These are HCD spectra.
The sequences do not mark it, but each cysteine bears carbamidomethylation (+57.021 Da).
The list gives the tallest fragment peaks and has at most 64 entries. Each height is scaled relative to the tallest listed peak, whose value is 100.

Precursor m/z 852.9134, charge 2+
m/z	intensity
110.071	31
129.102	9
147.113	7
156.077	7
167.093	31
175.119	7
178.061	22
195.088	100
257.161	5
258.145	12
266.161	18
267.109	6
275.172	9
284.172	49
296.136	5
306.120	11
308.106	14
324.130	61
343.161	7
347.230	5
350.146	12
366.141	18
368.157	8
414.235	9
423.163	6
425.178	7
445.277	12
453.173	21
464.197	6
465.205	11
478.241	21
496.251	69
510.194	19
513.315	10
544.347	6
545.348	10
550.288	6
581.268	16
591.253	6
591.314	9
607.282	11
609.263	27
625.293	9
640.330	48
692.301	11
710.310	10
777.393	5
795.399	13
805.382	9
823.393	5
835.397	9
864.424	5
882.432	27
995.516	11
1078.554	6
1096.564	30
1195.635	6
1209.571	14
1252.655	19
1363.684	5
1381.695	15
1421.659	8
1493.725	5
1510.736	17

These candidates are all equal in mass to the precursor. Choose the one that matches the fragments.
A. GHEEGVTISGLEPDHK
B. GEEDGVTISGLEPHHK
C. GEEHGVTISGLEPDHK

Answer: A

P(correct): 99%
Annotation:
y1 147.113
y2 284.172
y4 496.251
y5 625.293
y7 795.399
y8 882.432
y9 995.516
y10 1096.564
y11 1195.635
y12 1252.655
y13 1381.695
y14 1510.736
b2 195.088
b3 324.130
b4 453.173
b5 510.194
b6 609.263
b7 710.310
b8 823.393
b12 1209.571
b14 1421.659
y1-H2O 129.102
y2-H2O 266.161
y4-H2O 478.241
y5-H2O 607.282
y7-H2O 777.393
y8-H2O 864.424
y10-H2O 1078.554
y13-H2O 1363.684
y14-NH3 1493.725
b3-H2O 306.120
b6-H2O 591.253
b7-H2O 692.301
b8-H2O 805.382
a2 167.093
a3 296.136
a4 425.178
a6 581.268
GVT internal 258.145
HE internal 267.109
PDH internal 350.146
H immonium 110.071